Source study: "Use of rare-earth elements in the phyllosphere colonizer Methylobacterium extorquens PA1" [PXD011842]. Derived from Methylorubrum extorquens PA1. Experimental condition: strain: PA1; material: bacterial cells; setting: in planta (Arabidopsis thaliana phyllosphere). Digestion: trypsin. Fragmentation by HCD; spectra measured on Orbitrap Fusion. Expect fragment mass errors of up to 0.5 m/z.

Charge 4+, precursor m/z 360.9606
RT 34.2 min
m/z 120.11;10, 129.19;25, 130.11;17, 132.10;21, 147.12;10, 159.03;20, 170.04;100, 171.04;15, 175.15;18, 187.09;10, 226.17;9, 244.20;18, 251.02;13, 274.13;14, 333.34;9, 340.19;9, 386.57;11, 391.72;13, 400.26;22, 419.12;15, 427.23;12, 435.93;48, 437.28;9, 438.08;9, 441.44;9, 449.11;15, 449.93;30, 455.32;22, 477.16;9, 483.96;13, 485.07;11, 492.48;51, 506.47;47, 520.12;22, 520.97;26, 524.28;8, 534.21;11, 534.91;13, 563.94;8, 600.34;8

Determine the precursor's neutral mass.
First m/z − 1.00728, then × 4: 1439.813 Da.

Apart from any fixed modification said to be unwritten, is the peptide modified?
The answer is no.

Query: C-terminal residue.
Arginine, i.e. R.

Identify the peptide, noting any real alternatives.
* AGELERDVVVVVR, 98%

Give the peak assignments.
129.19 [b2] | 175.15 [y1] | 274.13 [y2] | 435.93 [b8++] | 455.32 [y4-NH3] | 534.91 [b10++]

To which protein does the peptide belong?
Phosphogluconate dehydratase (edd, A0AAX3WNH0), residues 467 to 479.

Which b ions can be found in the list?
b2, b8 and b10.